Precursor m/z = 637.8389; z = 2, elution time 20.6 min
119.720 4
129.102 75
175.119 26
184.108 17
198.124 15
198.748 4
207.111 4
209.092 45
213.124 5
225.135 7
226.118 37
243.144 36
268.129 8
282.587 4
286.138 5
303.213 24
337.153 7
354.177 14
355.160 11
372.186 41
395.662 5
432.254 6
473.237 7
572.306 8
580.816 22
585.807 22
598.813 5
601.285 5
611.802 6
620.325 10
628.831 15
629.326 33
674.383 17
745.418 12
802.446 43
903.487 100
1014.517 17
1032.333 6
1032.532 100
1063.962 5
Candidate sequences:
1) NKETGALEEKR 99%
PTMs: none; Calculated monoisotopic mass: 1273.6626 Da; Error: +0.5 ppm; Share of listed intensity explained: 70%; Measured neutral mass: 1273.663 Da
Identified fragments:
119.720 4 ?
129.102 75 ?
175.119 26 y1
184.108 17 ?
198.124 15 ?
198.748 4 ?
207.111 4 ?
209.092 45 ?
213.124 5 ?
225.135 7 b2-H2O
226.118 37 b2-NH3
243.144 36 b2
268.129 8 ?
282.587 4 ?
286.138 5 ?
303.213 24 y2
337.153 7 ?
354.177 14 b3-H2O
355.160 11 b3-NH3
372.186 41 b3
395.662 5 ?
432.254 6 y3
473.237 7 b4
572.306 8 y10-NH3^2+
580.816 22 y10^2+
585.807 22 ?
598.813 5 ?
601.285 5 b6
611.802 6 ?
620.325 10 ?
628.831 15 precursor-H2O^2+
629.326 33 precursor-NH3^2+
674.383 17 y5
745.418 12 y6
802.446 43 y7
903.487 100 y8
1014.517 17 y9-H2O
1032.333 6 ?
1032.532 100 y9
1063.962 5 ?

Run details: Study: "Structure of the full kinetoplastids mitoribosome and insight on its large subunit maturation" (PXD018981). The study covers Leishmania tarentolae and Trypanosoma cruzi cruzi. The digest was prepared with trypsin. Spectrometer: Q Exactive.